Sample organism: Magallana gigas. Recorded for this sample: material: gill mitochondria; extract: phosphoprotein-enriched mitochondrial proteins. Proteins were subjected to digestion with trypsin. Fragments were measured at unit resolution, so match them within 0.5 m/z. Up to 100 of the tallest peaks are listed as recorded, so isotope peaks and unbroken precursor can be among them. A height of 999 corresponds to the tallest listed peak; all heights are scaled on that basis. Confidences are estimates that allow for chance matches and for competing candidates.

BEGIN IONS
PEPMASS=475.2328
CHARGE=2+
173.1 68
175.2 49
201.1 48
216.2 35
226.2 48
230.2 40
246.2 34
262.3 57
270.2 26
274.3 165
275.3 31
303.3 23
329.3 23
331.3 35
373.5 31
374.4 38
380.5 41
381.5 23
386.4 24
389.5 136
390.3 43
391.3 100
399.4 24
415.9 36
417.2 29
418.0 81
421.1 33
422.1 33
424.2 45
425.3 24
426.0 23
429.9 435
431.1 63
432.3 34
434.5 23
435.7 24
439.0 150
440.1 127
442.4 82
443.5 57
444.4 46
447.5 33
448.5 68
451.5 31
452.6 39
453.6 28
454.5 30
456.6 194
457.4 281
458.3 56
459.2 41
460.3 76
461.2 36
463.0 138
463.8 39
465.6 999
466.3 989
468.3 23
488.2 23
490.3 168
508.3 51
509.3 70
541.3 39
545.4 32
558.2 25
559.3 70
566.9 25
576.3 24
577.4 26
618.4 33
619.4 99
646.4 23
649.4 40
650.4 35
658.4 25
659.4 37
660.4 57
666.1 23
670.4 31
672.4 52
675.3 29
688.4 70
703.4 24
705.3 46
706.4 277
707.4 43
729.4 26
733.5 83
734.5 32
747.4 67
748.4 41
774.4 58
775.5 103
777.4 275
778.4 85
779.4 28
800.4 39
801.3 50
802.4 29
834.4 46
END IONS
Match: ATASEVESR
Reliability: 99%
Mods: none | Mass error: -0.2 ppm | Share of listed intensity explained: 34% | Backbone bonds with an ion: 7 of 8 | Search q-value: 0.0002 | Residues whose order the peaks leave open: A1-T2
Peak labels:
- 466.3: prec-H2O++
- 706.4: y6
- 777.4: y7
- 490.3: y4
- 389.5: y7++
- 775.5: b8
- 391.3: y3
- 619.4: y5
- 778.4: y7 13C
- 460.3: b5
- 559.3: b6
- 173.1: b2
- 262.3: y2
- 175.2: y1
- 226.2: b3-H2O
- 707.4: y6 13C
- 541.3: b6-H2O
- 216.2: a3
- 670.4: b7-H2O